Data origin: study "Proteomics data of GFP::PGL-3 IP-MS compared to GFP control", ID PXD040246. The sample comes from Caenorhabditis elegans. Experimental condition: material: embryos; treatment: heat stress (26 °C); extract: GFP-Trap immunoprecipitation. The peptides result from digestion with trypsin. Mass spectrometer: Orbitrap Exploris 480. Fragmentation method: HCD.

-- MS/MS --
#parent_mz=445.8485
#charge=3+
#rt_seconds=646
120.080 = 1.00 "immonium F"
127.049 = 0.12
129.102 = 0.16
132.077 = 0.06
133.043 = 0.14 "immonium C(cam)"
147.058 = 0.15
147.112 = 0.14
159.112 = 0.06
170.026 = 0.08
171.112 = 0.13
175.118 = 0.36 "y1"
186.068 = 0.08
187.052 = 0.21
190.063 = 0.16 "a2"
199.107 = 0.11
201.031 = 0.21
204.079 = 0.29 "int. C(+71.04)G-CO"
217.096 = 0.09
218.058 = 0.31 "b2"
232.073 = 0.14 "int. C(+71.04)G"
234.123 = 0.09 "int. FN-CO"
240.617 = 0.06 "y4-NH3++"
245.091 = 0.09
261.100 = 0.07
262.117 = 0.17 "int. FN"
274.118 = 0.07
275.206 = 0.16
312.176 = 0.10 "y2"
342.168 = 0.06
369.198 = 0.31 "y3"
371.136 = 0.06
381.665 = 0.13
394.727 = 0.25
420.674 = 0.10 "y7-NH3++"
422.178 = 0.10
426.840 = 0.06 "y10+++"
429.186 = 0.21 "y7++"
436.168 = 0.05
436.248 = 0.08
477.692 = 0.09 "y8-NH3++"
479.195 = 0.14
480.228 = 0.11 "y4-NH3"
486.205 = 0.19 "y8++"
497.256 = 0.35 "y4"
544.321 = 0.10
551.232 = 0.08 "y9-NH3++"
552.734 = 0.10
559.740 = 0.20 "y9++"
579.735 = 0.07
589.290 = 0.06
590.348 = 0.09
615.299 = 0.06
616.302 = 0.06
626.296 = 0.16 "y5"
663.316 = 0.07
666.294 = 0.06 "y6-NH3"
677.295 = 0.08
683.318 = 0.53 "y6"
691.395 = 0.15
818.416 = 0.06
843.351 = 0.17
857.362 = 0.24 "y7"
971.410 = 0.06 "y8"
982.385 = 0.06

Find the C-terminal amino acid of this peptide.
Arginine, R.

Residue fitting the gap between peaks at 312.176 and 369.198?
A difference of 57.022 is observed; it matches glycine (G), residue mass 57.021.

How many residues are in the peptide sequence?
A total of 11 residues.

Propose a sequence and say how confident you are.
1. GC(+57.02)FNC(+71.04)GEQGHR: 0.90